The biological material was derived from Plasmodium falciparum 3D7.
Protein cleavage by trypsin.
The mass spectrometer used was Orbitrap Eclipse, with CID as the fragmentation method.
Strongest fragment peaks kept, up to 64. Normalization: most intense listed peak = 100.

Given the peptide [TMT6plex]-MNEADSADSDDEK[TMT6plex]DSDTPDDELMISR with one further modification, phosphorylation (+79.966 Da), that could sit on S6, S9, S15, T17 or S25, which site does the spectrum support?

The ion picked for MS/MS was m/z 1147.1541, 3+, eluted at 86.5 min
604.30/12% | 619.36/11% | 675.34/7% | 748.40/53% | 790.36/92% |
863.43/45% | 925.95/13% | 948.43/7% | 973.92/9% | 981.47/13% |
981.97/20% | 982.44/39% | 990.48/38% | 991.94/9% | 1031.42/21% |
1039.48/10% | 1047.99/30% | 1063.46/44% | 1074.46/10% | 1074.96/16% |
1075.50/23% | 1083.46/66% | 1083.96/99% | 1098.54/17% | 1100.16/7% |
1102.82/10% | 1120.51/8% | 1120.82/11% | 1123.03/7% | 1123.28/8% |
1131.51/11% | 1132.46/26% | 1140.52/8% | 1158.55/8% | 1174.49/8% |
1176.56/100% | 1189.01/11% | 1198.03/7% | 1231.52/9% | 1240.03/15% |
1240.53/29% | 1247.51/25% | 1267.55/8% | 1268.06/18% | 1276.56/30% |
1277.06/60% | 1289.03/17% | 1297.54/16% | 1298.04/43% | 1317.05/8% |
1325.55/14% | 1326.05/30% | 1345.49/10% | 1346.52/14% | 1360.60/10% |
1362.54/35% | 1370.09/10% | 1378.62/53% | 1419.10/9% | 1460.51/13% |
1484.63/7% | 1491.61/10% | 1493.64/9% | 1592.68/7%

The ions b7 at 948.43, b8 at 1063.46 and y18^2 at 1189.01 fit S9 and not S6. A fit to y15^2 at 990.48, y16^2 at 1047.99 and y12 at 1378.62 is obtained with S9 and not with S15. For y15^2 at 990.48, y10 at 1176.56 and y12 at 1378.62, S9 gives a match and placement on T17 gives none. The modification is assigned to S9: [TMT6plex]-MNEADSADS[Phospho]DDEK[TMT6plex]DSDTPDDELMISR.

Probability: 98%
Annotation: 619.36 is y5; 748.40 is y6; 863.43 is y7; 1075.50 is y9; 1176.56 is y10; 1378.62 is y12; 1493.64 is y13; 925.95 is y14^2; 990.48 is y15^2; 1047.99 is y16^2; 1189.01 is y18^2; 1325.55 is y21^2; 604.30 is b3; 675.34 is b4; 790.36 is b5; 948.43 is b7; 1063.46 is b8; 1345.49 is b10; 1460.51 is b11; 973.92 is b13^2; 1031.42 is b14^2; 1132.46 is b16^2; 1289.03 is b19^2; 1346.52 is b20^2; 1158.55 is y10-H2O; 1360.60 is y12-H2O; 981.47 is y15-H2O^2; 981.97 is y15-NH3^2; 1039.48 is y16-NH3^2; 1276.56 is y21-H3PO4^2; 1317.05 is y21-NH3^2; 1247.51 is b10-H3PO4; 1362.54 is b11-H3PO4; 982.44 is b14-H3PO4^2; 1083.46 is b16-H3PO4^2; 1240.03 is b19-H3PO4^2; 1297.54 is b20-H3PO4^2; 1083.96 is b16-H3PO4^2 isotope; 1240.53 is b19-H3PO4^2 isotope; 1277.06 is y21-H3PO4^2 isotope; 1298.04 is b20-H3PO4^2 isotope; 1326.05 is y21^2 isotope